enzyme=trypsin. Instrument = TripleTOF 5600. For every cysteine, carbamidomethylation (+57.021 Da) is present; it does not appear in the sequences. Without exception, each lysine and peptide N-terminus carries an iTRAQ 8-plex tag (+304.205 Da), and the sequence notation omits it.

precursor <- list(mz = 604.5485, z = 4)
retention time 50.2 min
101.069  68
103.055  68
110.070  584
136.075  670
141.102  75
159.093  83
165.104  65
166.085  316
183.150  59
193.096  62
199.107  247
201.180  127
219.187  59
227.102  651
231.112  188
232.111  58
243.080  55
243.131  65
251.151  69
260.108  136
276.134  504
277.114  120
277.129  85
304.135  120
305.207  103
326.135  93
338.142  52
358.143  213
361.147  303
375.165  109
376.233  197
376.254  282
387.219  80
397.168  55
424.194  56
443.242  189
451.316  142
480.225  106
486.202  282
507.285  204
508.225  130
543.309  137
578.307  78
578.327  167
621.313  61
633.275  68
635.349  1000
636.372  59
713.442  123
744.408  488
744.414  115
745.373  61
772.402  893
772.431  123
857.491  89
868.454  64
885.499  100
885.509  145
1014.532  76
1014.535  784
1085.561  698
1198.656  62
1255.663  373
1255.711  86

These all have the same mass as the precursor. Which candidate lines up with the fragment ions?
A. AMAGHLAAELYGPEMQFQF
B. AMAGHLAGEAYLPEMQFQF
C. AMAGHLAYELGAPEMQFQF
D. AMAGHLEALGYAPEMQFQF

The peptide is AMAGHLEALGYAPEMQFQF (D).

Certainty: 99%
Ion assignments: 635.349 b4; 772.402 b5; 1014.535 b7; 1085.561 b8; 136.075 immonium Y; 227.102 int(PE); 110.070 immonium H; 276.134 y2-H2O; 744.408 a5; 1255.663 b10; 166.085 y1; 376.254 b1; 486.202 int(PEMQ); 199.107 int(PE-CO); 358.143 int(PEM); 507.285 b2; 443.242 b6++; 578.327 b3; 260.108 int(MQ); 277.114 y2-NH3; 885.499 b6; 857.491 a6; 251.151 int(HL); 243.131 int(LE); 1198.656 b9; 232.111 int(MQ-CO); 424.194 y3-NH3